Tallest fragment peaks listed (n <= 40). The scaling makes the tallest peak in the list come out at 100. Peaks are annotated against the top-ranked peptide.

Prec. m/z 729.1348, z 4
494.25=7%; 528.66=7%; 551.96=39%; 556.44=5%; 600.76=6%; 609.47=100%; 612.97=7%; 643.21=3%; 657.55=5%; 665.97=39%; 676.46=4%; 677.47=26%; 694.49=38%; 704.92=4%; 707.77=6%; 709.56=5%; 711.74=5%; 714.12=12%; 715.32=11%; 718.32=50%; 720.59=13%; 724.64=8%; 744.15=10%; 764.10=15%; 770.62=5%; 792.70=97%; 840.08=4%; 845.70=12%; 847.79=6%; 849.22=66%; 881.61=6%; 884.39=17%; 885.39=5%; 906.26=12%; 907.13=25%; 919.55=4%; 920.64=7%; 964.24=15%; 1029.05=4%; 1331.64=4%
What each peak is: 884.39 -> y9, 556.44 -> y11^2, 612.97 -> y12^2, 694.49 -> y13^2, 744.15 -> y14^2, 792.70 -> y15^2, 849.22 -> y16^2, 906.26 -> y17^2, 964.24 -> y18^2, 494.25 -> b6^2, 551.96 -> b7^2, 609.47 -> b8^2, 665.97 -> b9^2, 764.10 -> b11^2, 845.70 -> b12^2, 677.47 -> b15^3, 840.08 -> y16-H2O^2, 724.64 -> p-H2O^4, 885.39 -> y9 isotope
Proposed peptide: [+229.1629]-RAWNTEDDLPVYLARPGSAAQTPR
P(correct): 0.99
Lower-ranked matches: none close
Monoisotopic mass: 2912.5096 Da | Precursor error: +0.2 ppm | Intensity explained: 73% | Bond coverage: 9 of 23 | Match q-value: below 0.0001 | Residues whose order the peaks leave open: R1-E6, A14-R15, P16-R24

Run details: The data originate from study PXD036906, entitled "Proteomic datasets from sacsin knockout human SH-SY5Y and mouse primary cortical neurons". The sample material stems from Mus musculus. Proteolysis was carried out with trypsin. Note that fragmentation was by CID. Fragment masses are of low resolution, good to about 0.5 m/z.